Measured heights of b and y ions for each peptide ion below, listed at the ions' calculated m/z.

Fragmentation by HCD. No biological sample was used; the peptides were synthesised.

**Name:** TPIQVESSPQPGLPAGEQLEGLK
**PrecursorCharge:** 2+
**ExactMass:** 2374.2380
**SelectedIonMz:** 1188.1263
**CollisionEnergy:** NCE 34
147.113 → 7.8 [y1],
199.108 → 17.8 [b2],
312.192 → 17.8 [b3],
317.218 → 11.6 [y3],
440.250 → 51.2 [b4],
446.261 → 12.8 [y4],
539.319 → 34.6 [b5],
559.345 → 9.5 [y5],
668.361 → 22.5 [b6],
687.404 → 10.0 [y6],
873.468 → 16.9 [y8],
1041.557 → 100.0 [y10],
1211.663 → 6.6 [y12],
1308.716 → 79.2 [y13],
1533.827 → 43.1 [y15],
1707.891 → 7.3 [y17]
END

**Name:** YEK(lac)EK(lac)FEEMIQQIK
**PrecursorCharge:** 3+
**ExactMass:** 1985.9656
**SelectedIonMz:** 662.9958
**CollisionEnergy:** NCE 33
147.113 → 42.7 [y1],
260.197 → 26.0 [y2],
293.113 → 17.8 [b2],
315.203 → 9.2 [y5(2+)],
380.723 → 4.5 [y6(2+)],
388.255 → 47.8 [y3],
411.698 → 23.1 [b5(2+)],
493.229 → 87.0 [b3],
516.314 → 84.0 [y4],
549.753 → 4.5 [b7(2+)],
622.272 → 62.8 [b4],
629.398 → 100.0 [y5],
760.439 → 89.8 [y6],
822.388 → 69.6 [b5],
889.481 → 87.3 [y7],
969.456 → 23.9 [b6],
1018.524 → 38.9 [y8],
1098.499 → 12.1 [b7],
1165.592 → 10.0 [y9],
1227.542 → 12.9 [b8]
END

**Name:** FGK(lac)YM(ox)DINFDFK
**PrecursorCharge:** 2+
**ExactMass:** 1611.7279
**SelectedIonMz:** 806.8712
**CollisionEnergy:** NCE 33
147.113 → 45.4 [y1],
205.097 → 8.1 [b2],
294.181 → 63.3 [y2],
405.213 → 100.0 [b3],
409.208 → 22.6 [y3],
556.277 → 22.9 [y4],
670.320 → 37.2 [y5],
783.404 → 28.4 [y6],
898.430 → 33.6 [y7],
1045.466 → 29.0 [y8],
1208.529 → 25.5 [y9]
END

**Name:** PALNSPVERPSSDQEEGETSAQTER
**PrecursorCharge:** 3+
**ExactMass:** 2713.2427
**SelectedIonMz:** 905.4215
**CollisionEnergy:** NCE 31
169.097 → 100.0 [b2],
175.119 → 25.7 [y1],
282.181 → 21.1 [b3],
304.162 → 1.4 [y2],
396.224 → 11.1 [b4],
405.209 → 2.2 [y3],
461.217 → 1.0 [y8(2+)],
482.764 → 3.3 [b9(2+)],
483.256 → 8.9 [b5],
533.268 → 7.2 [y4],
604.305 → 5.6 [y5],
675.836 → 2.9 [b13(2+)],
691.337 → 3.1 [y6],
739.865 → 4.4 [b14(2+)],
740.313 → 3.9 [y13(2+)],
792.385 → 15.1 [y7],
804.387 → 3.9 [b15(2+)],
868.908 → 4.5 [b16(2+)],
897.419 → 2.7 [b17(2+)],
921.427 → 1.5 [y8],
953.922 → 20.3 [y17(2+)],
961.940 → 4.8 [b18(2+)],
964.521 → 8.5 [b9],
978.449 → 23.9 [y9],
1018.444 → 1.1 [y18(2+)],
1061.574 → 3.5 [b10],
1067.978 → 3.1 [y19(2+)],
1107.491 → 14.0 [y10],
1116.504 → 62.4 [y20(2+)],
1160.020 → 36.3 [y21(2+)],
1217.042 → 34.2 [y22(2+)],
1235.638 → 1.0 [b12],
1236.534 → 4.0 [y11],
1273.584 → 17.7 [y23(2+)],
1309.102 → 21.7 [y24(2+)],
1350.665 → 1.0 [b13],
1364.592 → 2.4 [y12],
1750.736 → 3.1 [y16]
END

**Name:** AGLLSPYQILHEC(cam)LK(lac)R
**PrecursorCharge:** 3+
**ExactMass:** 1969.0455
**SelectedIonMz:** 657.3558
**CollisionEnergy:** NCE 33
129.066 → 4.5 [b2],
175.119 → 48.8 [y1],
242.150 → 100.0 [b3],
355.234 → 9.7 [b4],
442.266 → 9.0 [b5],
648.350 → 14.9 [y4]
END

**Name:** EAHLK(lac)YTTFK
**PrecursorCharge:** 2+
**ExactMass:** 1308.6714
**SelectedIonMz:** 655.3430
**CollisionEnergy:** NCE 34
147.113 → 100.0 [y1],
201.087 → 7.7 [b2],
294.181 → 56.2 [y2],
338.146 → 65.5 [b3],
395.229 → 25.2 [y3],
451.230 → 17.2 [b4],
496.277 → 24.0 [y4],
555.303 → 57.0 [y8(2+)],
651.346 → 31.3 [b5],
659.340 → 33.7 [y5],
814.409 → 16.9 [b6],
859.456 → 48.9 [y6],
972.540 → 39.5 [y7]
END

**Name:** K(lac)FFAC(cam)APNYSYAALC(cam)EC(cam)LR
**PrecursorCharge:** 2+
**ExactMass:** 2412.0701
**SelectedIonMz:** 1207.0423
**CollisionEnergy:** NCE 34
175.119 → 100.0 [y1],
348.192 → 33.3 [b2],
495.260 → 45.1 [b3]
END

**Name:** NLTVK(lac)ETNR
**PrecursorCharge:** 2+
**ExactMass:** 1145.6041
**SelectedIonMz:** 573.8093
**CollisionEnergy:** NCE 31
175.119 → 17.2 [y1],
228.134 → 44.6 [b2],
260.130 → 0.2 [y4(2+)],
289.162 → 6.0 [y2],
314.687 → 0.1 [b5(2+)],
329.182 → 12.5 [b3],
360.188 → 8.9 [y5(2+)],
379.208 → 0.4 [b6(2+)],
390.210 → 12.3 [y3],
409.722 → 9.7 [y6(2+)],
428.250 → 3.1 [b4],
460.246 → 4.6 [y7(2+)],
516.788 → 1.2 [y8(2+)],
519.252 → 36.4 [y4],
719.368 → 73.6 [y5],
757.409 → 0.8 [b6],
818.437 → 52.1 [y6],
858.457 → 0.3 [b7],
919.484 → 100.0 [y7],
972.500 → 0.4 [b8],
1032.568 → 1.5 [y8]
END

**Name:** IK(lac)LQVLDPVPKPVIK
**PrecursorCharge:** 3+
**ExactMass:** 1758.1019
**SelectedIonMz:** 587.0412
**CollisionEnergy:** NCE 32
147.113 → 100.0 [y1],
260.197 → 1.4 [y2],
314.207 → 11.3 [b2],
327.713 → 0.5 [b5(2+)],
359.265 → 0.2 [y3],
427.292 → 3.1 [b3],
439.297 → 4.2 [y8(2+)],
441.768 → 0.8 [b7(2+)],
456.318 → 4.5 [y4],
490.295 → 0.4 [b8(2+)],
553.353 → 1.9 [y10(2+)],
555.350 → 1.9 [b4],
584.413 → 1.0 [y5],
652.403 → 0.2 [b11(2+)],
654.419 → 2.9 [b5],
666.916 → 0.5 [y12(2+)],
681.466 → 13.9 [y6],
723.458 → 1.1 [y13(2+)],
767.503 → 0.3 [b6],
823.516 → 0.8 [y14(2+)],
877.587 → 6.2 [y8],
882.529 → 2.3 [b7],
992.614 → 1.0 [y9],
1204.766 → 0.5 [y11]
END

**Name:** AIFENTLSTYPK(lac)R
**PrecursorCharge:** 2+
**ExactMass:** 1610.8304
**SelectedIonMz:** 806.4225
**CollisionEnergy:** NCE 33
175.119 → 51.7 [y1],
185.128 → 28.3 [b2],
332.197 → 7.7 [b3],
461.239 → 4.4 [b4],
472.288 → 63.4 [y3],
635.351 → 30.7 [y4],
676.330 → 9.5 [b6],
736.399 → 37.7 [y5],
823.431 → 100.0 [y6],
936.515 → 54.4 [y7],
977.494 → 4.6 [b9],
1037.563 → 33.2 [y8],
1151.605 → 49.8 [y9],
1280.648 → 25.0 [y10],
1427.717 → 26.6 [y11]
END